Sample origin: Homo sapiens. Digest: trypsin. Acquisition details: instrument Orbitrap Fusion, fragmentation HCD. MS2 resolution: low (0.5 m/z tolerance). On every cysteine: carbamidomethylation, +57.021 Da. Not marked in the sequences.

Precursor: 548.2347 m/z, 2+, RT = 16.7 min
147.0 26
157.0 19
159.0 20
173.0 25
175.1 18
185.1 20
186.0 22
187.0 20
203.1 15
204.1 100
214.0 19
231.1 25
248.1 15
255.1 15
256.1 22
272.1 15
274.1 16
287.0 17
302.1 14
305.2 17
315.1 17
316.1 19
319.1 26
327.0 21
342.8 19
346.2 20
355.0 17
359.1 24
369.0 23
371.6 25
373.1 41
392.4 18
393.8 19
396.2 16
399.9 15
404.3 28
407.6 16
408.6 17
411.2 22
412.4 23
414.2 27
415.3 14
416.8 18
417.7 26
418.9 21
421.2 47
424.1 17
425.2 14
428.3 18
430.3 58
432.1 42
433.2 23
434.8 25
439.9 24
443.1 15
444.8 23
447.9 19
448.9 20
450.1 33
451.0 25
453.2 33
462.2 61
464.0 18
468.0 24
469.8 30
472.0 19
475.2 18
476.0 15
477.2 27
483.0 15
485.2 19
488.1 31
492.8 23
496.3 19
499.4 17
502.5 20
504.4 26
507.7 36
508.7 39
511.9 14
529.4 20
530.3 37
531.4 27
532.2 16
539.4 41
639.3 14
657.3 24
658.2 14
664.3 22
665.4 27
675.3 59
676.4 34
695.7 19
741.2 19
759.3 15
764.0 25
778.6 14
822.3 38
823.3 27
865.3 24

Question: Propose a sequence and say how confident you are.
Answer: GDTM[+15.9949]ENLDGK
Estimated confidence: 0.99
Could also be: none

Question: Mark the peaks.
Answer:
y2 204.1
y8++ 462.2
y6 675.3
b4 421.2
y4 432.1
parent-H2O++ 539.4
y7 822.3
y4-H2O 414.2
y3 319.1
y1 147.0
b2 173.0
y6-H2O 657.3
b3-H2O 256.1
b6 664.3
b3 274.1
b7-H2O 759.3
y3-NH3 302.1

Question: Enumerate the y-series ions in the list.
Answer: y1, y2, y3, y4, y6, y7 and y8.